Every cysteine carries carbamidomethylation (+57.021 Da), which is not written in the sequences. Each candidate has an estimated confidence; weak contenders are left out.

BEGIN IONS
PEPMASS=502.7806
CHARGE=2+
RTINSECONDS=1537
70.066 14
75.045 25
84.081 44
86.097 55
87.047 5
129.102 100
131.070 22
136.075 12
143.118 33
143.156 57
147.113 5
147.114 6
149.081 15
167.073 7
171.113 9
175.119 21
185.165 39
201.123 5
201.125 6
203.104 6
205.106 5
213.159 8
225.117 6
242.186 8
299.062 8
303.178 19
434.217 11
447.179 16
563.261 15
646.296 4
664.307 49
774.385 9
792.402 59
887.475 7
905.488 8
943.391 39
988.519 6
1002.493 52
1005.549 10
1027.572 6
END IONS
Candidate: VLKTEVCR
Confidence: 0.99
Alternatives: n/a
Chemical formula: C42H77N13O13S | Intensity explained: 40% | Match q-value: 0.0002 | Precursor neutral mass: 1003.547 Da
Peak annotations: 175.119 is y1, 434.217 is y3, 563.261 is y4, 664.307 is y5, 792.402 is y6, 905.488 is y7, 213.159 is b2, 646.296 is y5-H2O, 774.385 is y6-H2O, 887.475 is y7-H2O, 185.165 is a2, 84.081 is K-NH3 immonium, 86.097 is L/I immonium

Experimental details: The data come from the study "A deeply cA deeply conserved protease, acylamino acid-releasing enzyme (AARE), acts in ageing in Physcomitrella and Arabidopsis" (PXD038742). Recorded for this sample: organism: Physcomitrella patens. Protein digestion was performed with trypsin. The instrument used was Q Exactive.